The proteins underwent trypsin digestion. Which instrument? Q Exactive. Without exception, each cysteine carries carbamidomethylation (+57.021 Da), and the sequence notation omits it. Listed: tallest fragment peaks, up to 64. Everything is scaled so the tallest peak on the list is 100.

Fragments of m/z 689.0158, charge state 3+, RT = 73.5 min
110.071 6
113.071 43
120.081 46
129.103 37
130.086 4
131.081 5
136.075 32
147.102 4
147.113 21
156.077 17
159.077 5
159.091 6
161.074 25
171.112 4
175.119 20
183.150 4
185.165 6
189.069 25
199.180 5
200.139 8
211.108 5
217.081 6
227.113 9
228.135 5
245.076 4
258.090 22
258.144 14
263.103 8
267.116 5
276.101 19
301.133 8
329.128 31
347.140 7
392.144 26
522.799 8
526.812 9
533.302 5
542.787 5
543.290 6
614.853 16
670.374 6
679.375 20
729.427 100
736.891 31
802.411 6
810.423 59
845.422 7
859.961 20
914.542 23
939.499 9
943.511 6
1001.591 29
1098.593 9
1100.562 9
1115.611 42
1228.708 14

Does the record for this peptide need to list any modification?
No reportable modification.

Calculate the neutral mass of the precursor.
2064.026 Da, from (m/z − 1.00728) × 3.

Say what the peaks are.
175.119,y1 +R
533.302,y5
729.427,y7 +PV
914.542,y9 +GK
1115.611,y11 +NS
1228.708,y12 +I
614.853,y12++
679.375,y13++ +E
736.891,y14++ +D
810.423,y15++ +F
859.961,y16++ +V
189.069,b2 +GM
276.101,b3 +S
347.140,b4 +A
1098.593,y11-NH3
670.374,y13-H2O++
258.090,b3-H2O
329.128,b4-H2O
161.074,a2
131.081,internal-SA-CO
159.077,internal-SA
171.112,internal-AV
200.139,internal-IN-CO
217.081,internal-DE-CO
228.135,internal-IN
245.076,internal-DE
258.144,internal-SAV
263.103,internal-FD
392.144,internal-FDE
120.081,imm(F)

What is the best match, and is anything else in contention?
GMSAVFDEINSGKPVTSGLR
Match confidence: 99%

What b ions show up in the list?
b2, b3 and b4.

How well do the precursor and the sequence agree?
The calculated m/z comes out at 689.0176, for an error of -2.6 ppm.